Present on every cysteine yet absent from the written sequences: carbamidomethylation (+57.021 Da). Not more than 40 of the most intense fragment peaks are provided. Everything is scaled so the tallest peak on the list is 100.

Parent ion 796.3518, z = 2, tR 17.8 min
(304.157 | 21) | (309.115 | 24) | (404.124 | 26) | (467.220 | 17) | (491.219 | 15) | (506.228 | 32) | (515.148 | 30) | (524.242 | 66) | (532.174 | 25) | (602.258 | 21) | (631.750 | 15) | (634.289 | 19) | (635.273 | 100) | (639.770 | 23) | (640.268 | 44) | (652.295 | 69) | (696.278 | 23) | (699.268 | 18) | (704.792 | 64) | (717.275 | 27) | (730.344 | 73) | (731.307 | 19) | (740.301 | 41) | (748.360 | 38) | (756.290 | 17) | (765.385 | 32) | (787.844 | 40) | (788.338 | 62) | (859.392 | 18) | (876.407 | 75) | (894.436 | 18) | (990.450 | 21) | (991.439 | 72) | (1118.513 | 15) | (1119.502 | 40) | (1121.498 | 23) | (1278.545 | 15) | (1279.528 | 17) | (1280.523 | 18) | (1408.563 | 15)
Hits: {"LAECQD[-18.0106]QLQGYER": "good"}
Modified residues: dehydration on D6
Calculated mass: 1590.7097 Da
Precursor mass error: -12.9 ppm
Bonds covered: 9 of 12
Labelled peaks:
(304.157 | 21) (y(2)) | (309.115 | 24) (none) | (404.124 | 26) (none) | (467.220 | 17) (y(3)) | (491.219 | 15) (none) | (506.228 | 32) (y(4)-H2O) | (515.148 | 30) (int ECQD[-18.0106]) | (524.242 | 66) (y(4)) | (532.174 | 25) (none) | (602.258 | 21) (b(5)) | (631.750 | 15) (none) | (634.289 | 19) (y(5)-H2O) | (635.273 | 100) (y(5)-NH3) | (639.770 | 23) (y(10)++) | (640.268 | 44) (none) | (652.295 | 69) (y(5)) | (696.278 | 23) (none) | (699.268 | 18) (b(6)) | (704.792 | 64) (none) | (717.275 | 27) (none) | (730.344 | 73) (none) | (731.307 | 19) (y(12)-NH3++) | (740.301 | 41) (none) | (748.360 | 38) (y(6)-NH3) | (756.290 | 17) (none) | (765.385 | 32) (y(6)) | (787.844 | 40) (precursor-NH3++) | (788.338 | 62) (none) | (859.392 | 18) (none) | (876.407 | 75) (y(7)-NH3) | (894.436 | 18) (none) | (990.450 | 21) (y(8)) | (991.439 | 72) (none) | (1118.513 | 15) (y(9)) | (1119.502 | 40) (none) | (1121.498 | 23) (none) | (1278.545 | 15) (y(10)) | (1279.528 | 17) (none) | (1280.523 | 18) (none) | (1408.563 | 15) (none)

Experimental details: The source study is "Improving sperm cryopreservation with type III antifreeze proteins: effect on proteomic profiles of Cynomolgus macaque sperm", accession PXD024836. Recorded for this sample: organism: Macaca fascicularis; material: sperm. The proteins underwent trypsin digestion. Measurements were performed with timsTOF Pro as the instrument.